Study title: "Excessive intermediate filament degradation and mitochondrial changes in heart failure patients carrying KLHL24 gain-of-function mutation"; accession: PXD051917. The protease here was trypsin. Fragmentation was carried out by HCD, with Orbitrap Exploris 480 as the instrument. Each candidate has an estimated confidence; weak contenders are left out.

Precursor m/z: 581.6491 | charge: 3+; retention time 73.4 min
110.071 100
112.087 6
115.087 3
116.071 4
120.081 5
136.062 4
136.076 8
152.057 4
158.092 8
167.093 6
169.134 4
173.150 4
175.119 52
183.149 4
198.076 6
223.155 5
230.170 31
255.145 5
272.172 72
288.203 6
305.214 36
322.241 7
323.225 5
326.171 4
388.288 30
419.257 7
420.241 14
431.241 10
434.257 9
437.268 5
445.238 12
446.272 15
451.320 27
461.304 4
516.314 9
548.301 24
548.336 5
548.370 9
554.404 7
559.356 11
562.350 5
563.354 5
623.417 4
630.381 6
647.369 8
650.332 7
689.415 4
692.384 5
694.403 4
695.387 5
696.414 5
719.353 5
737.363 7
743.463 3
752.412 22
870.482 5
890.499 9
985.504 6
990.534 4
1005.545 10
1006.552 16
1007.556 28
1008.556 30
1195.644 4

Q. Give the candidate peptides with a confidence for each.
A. [TMTpro]-DQPLDSSHIASIR (confidence 99%)

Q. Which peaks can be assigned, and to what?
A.
y1 +R	175.119
y2 +I	288.203
y4 +AS	446.272
y5 +I	559.356
y6 +H	696.414
y8 +SS	870.482
y9 +D	985.504
y11 +PL	1195.644
b1 +[TMTpro]-D	420.241
b2 +Q	548.301
y1-17	158.092
int PLD	326.171
Imm-H	110.071
Imm-R-17	112.087
tag ion	305.214

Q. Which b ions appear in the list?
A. b1 and b2.